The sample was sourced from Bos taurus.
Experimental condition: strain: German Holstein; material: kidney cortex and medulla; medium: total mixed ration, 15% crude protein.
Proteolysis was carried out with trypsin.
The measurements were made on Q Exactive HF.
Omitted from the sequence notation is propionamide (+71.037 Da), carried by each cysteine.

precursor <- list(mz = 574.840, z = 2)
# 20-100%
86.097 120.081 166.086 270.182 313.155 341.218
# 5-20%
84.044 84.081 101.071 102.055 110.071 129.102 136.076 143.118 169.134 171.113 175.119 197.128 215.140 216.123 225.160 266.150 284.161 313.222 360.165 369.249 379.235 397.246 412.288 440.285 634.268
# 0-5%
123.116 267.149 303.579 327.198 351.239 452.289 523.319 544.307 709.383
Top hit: GLVAVPVSIFF (99%)
PTMs: none; Elemental formula: C58H89N11O13; Calculated mass: 1147.6641 Da; Backbone bonds with an ion: 6 of 10; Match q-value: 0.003; Neutral mass: 1147.665 Da; Order not shown by the fragments: G1-L2, P6-I9
Fragment ions: 166.086 is y(1) | 313.155 is y(2) | 171.113 is b(2) | 270.182 is b(3) | 341.218 is b(4) | 440.285 is b(5) | 143.118 is a(2) | 313.222 is a(4) | 169.134 is int(VP-28) | 197.128 is int(VP) | 266.150 is int(PVS-18) | 284.161 is int(PVS) | 397.246 is int(PVSI) | 86.097 is immonium L/I | 120.081 is immonium F